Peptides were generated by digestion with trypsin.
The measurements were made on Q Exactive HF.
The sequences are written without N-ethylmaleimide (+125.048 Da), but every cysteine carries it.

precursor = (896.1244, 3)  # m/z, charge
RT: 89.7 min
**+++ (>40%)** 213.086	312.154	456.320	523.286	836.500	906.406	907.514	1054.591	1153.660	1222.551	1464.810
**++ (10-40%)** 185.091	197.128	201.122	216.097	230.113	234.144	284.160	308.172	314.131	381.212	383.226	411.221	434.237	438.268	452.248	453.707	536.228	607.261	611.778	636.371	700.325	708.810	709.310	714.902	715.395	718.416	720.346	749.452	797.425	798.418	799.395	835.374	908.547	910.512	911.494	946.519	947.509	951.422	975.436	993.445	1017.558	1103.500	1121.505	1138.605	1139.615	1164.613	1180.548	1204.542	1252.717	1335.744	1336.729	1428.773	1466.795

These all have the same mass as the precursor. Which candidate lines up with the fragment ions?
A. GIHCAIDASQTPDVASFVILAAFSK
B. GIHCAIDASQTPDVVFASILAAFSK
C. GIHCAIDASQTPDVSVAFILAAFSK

B, i.e. GIHCAIDASQTPDVVFASILAAFSK.

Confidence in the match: near certain
Fragment annotation:
185.091 → internal PD-CO
201.122 → internal SI
213.086 → internal PD
216.097 → internal SQ
230.113 → internal QT
234.144 → y2
308.172 → b3
312.154 → internal PDV
314.131 → internal TPD
381.212 → y3
411.221 → internal PDVV
434.237 → y4-H2O
452.248 → y4
453.707 → b8++
523.286 → y5
536.228 → b4
607.261 → b5
611.778 → b11++
636.371 → y6
708.810 → b13-H2O++
709.310 → b13-NH3++
720.346 → b6
749.452 → y7
835.374 → b7
906.406 → b8
907.514 → y9
975.436 → b9-H2O
993.445 → b9
1054.591 → y10
1103.500 → b10-H2O
1121.505 → b10
1153.660 → y11
1204.542 → b11-H2O
1222.551 → b11
1252.717 → y12
1464.810 → y14